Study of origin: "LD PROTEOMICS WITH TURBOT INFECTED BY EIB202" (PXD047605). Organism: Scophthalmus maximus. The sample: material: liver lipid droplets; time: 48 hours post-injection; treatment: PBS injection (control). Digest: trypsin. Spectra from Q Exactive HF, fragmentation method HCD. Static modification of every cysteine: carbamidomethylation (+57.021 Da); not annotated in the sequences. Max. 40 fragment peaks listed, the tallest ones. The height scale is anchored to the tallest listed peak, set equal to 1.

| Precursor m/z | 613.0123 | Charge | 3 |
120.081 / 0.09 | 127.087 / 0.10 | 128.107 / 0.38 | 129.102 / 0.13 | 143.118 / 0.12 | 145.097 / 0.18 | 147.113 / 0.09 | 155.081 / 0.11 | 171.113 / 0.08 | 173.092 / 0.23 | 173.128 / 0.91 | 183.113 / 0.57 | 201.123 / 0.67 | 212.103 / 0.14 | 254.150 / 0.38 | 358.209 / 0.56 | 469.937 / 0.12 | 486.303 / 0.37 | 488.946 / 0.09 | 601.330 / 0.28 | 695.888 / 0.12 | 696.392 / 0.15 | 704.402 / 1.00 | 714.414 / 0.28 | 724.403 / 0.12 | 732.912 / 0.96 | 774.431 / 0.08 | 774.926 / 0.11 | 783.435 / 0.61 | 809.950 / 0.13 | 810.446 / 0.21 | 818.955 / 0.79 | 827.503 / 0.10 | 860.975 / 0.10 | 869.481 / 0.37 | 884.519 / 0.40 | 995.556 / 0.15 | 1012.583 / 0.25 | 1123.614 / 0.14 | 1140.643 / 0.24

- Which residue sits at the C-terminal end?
  That is lysine (K).

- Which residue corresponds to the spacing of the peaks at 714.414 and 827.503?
  The residue matching the gap of 113.089 is leucine or isoleucine (L/I), residue mass 113.084.

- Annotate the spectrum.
  y1 147.113; y3 358.209; y4 486.303; y5 601.330; y6 714.414; y7 827.503; y8 884.519; y9 1012.583; y10 1140.643; y13++ 704.402; y14++ 732.912; y15++ 783.435; y16++ 818.955; y17++ 869.481; b2 201.123; b12 1123.614; y1-H2O 129.102; y9-NH3 995.556; y13-NH3++ 695.888; y14-NH3++ 724.403; y15-H2O++ 774.431; y15-NH3++ 774.926; y16-H2O++ 809.950; y16-NH3++ 810.446; b2-H2O 183.113; b3-H2O 254.150; a2 173.128; GP-CO internal 127.087; GL-CO internal 143.118; TA-CO internal 145.097; GP internal 155.081; GL internal 171.113; TA internal 173.092; PN internal 212.103; y13-NH3++ iso1 696.392

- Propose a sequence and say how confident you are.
  VTATGPGLQQGLIDKPNK
Conf.: very strong, 99%

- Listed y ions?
  y1, y3, y4, y5, y6, y7, y8, y9, y10, y13, y14, y15, y16 and y17.

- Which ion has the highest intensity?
  m/z 704.402, ion y13++, the last 13 residues (PGLQQGLIDKPNK), charge 2+.